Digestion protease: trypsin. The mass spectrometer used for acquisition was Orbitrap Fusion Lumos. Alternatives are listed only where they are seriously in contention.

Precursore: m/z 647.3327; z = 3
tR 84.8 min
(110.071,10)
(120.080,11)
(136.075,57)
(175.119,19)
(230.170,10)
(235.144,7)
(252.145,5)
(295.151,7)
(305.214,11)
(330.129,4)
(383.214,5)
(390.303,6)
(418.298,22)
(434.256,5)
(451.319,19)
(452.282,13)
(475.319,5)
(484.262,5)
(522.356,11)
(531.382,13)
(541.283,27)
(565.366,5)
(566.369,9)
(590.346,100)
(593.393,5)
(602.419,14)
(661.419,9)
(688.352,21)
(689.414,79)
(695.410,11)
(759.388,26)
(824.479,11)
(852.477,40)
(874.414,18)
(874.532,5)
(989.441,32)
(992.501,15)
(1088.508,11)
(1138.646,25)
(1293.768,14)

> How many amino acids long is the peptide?
The peptide is 15 residues long.

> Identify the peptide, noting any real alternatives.
(tmtpro)-LGDVYVN(deam)DAFGTAHR
Conf.: 99%
Other contenders: none close

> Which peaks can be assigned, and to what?
110.071 (immonium H); 120.080 (immonium F); 136.075 (immonium Y); 175.119 (y1+); 295.151 (y2-NH3+); 305.214 (cleaved tag); 330.129 (int. VN(deam)D); 383.214 (y3+); 390.303 (a1+); 418.298 (b1+); 475.319 (b2+); 484.262 (y4+); 541.283 (y5+); 590.346 (b3+); 661.419 (a4+); 688.352 (y6+); 689.414 (b4+); 759.388 (y7+); 824.479 (a5+); 852.477 (b5+); 874.414 (y8+); 989.441 (y9+); 1088.508 (y10+)

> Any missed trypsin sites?
None present.